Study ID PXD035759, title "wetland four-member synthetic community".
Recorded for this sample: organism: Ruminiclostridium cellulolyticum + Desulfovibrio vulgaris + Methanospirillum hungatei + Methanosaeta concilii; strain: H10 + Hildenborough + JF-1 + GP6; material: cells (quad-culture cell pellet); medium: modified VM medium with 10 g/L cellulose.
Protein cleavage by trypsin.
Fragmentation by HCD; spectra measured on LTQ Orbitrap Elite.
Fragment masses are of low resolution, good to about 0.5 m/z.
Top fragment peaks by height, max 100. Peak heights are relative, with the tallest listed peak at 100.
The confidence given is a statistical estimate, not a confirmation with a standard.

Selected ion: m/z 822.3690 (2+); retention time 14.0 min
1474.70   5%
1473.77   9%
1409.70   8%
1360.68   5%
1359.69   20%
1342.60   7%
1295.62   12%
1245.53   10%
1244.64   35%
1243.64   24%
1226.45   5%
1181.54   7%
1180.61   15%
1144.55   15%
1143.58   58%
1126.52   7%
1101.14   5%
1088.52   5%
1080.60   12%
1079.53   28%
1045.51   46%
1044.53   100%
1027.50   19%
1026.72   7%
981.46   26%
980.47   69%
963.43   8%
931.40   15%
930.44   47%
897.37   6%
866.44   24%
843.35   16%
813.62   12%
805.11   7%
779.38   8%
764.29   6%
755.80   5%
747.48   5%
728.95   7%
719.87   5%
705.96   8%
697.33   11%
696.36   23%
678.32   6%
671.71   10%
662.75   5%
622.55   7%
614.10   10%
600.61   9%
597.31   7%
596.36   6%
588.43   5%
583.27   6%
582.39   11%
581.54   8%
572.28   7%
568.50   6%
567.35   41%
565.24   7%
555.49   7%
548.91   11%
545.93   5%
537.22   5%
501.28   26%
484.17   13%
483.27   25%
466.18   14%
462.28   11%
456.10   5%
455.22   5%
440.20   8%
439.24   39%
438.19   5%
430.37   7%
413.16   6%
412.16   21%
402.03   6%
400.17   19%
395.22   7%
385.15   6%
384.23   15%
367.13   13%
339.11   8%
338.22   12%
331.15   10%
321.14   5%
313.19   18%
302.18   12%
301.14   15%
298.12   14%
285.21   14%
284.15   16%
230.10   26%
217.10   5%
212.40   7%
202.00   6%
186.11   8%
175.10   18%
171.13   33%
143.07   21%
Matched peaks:
ion	m/z
y(1) +R	175.10
y(2) +Y	338.22
y(3) +T	439.24
y(4) +Q	567.35
y(5) +E	696.36
y(6) +M[Oxidation]	843.35
y(7) +S	930.44
y(8) +N	1044.53
y(9) +V	1143.58
y(10) +T	1244.64
y(11) +D	1359.69
y(12) +N	1473.77
b(2) +VA	171.13
b(3) +N	285.21
b(4) +D	400.17
b(5) +T	501.28
y(2)-17	321.14
y(5)-18	678.32
y(8)-17	1027.50
y(9)-17	1126.52
y(11)-17	1342.60
b(5)-18	483.27
b(6)-18	582.39
a(2)	143.07
parent-18^2	813.62
y(3) M+1	440.20
y(4) M+1	568.50
y(8) M+1	1045.51
y(9) M+1	1144.55
y(10) M+1	1245.53
y(11) M+1	1360.68
y(12) M+1	1474.70
Possible sequences:
1. VANDTVNSM[Oxidation]EQTYR (confidence 99%)
Calculated mass: 1642.7257 Da | Error: -1.4 ppm | Explained intensity: 50% | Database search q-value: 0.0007 | Source protein: Glycoside hydrolase family 18 (Ccel_1550, B8I276) | Position in protein: 24-37 | Species: Ruminiclostridium cellulolyticum | Precursor neutral mass: 1642.723 Da | Order taken from the database: V1-A2